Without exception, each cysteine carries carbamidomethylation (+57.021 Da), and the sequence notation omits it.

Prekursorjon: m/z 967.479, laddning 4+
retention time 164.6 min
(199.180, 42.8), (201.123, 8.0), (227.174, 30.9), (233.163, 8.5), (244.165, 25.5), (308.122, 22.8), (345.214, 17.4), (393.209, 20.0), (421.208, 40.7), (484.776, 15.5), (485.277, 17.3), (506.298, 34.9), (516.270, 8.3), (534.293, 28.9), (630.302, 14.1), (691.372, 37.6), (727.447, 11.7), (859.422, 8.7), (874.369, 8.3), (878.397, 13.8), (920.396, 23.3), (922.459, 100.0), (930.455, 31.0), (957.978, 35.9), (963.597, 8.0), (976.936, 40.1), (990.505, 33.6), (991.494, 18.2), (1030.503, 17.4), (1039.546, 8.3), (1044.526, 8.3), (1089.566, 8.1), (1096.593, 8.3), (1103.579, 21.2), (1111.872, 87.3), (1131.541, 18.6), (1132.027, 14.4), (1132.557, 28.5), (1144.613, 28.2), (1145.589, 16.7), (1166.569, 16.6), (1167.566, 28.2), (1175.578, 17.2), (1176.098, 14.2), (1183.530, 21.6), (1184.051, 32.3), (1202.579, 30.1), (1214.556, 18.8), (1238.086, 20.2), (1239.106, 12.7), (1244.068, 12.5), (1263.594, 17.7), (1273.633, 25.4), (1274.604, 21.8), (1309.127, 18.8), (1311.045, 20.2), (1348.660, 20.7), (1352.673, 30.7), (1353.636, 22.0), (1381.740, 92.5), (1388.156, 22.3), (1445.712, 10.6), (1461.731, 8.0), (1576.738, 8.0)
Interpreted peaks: [(727.447, "y7"), (484.776, "y10++ +PGS"), (1096.593, "y12 +GA"), (1381.740, "y15 +PTS"), (691.372, "y15++"), (1030.503, "y20++"), (1131.541, "y22++ +MA"), (1202.579, "y24++ +AA"), (1238.086, "y25++ +A"), (1273.633, "y26++ +A"), (1309.127, "y27++ +A"), (1352.673, "y28++ +S"), (1388.156, "y29++ +A"), (1111.872, "y35+++"), (227.174, "b2 +LL"), (534.293, "b5 +SGY"), (516.270, "b5-H2O"), (1145.589, "b12-H2O"), (1445.712, "b16-H2O"), (199.180, "a2"), (308.122, "internal-SGY"), (421.208, "internal-LSGY"), (485.277, "y10++ iso1")]
Peptide candidates: {"LLSGYPSSSSLASAAAAAMACHMHIPTSGAPGSPGTLALR": "90%"}
Chemical formula: C165H268N48O53S3; Protein: Zinc finger protein 503 (ZNF503, Q96F45); Location: 551-590; Protein's organism: Homo sapiens; Residues whose order the peaks leave open: S3-Y5, P6-L11, M19-A20, C21-I25, P26-S28, G29-A30, P31-S33, P34-R40

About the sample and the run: The sample derives from Homo sapiens. Recorded for this sample: material: cell lysate tryptic digest; method: 1D RP UHPLC-MS/MS, 240 min gradient. Peptides were produced with trypsin as the protease. Fragmentation used: HCD.